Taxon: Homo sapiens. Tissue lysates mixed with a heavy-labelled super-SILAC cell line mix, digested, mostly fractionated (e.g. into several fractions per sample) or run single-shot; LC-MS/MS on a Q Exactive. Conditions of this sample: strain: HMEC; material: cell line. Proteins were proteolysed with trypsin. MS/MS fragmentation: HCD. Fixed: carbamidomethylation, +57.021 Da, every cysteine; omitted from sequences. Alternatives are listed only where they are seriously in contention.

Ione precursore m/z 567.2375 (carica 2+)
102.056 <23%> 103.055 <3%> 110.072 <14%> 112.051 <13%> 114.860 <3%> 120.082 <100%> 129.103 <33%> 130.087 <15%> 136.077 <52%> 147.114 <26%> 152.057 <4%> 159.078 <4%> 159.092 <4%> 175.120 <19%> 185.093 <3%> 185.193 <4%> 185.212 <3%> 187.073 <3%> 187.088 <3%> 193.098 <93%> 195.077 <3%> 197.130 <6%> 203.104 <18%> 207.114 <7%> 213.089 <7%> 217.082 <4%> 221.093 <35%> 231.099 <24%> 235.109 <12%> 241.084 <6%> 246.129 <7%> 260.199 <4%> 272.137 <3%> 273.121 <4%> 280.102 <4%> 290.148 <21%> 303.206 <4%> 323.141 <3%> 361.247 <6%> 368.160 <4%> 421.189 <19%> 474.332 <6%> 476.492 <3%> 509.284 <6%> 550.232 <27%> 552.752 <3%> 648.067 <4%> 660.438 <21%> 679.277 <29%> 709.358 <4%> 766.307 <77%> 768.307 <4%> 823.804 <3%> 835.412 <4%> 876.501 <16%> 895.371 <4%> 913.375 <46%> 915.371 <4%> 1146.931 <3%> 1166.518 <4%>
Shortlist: {"GYFSEEMN(+0.98)R": 0.99}
Molecular formula: C48H68N12O18S; Calculated monoisotopic mass: 1132.4495 Da; Explained intensity: 65%; Bond coverage: 7 of 8; Protein's organism: Homo sapiens; Residues whose order the peaks leave open: G1-Y2
Peak annotations: 120.082 -> Imm-F | 193.098 -> a2 | 766.307 -> y6 | 136.077 -> Imm-Y | 913.375 -> y7 | 221.093 -> b2 | 679.277 -> y5 | 550.232 -> y4 | 102.056 -> Imm-E | 290.148 -> y2 | 421.189 -> y3 | 175.120 -> y1 | 235.109 -> internal FS | 207.114 -> internal FS-CO | 217.082 -> internal SE | 895.371 -> y7-H2O | 273.121 -> y2-NH3 | 368.160 -> b3 | 272.137 -> y2-H2O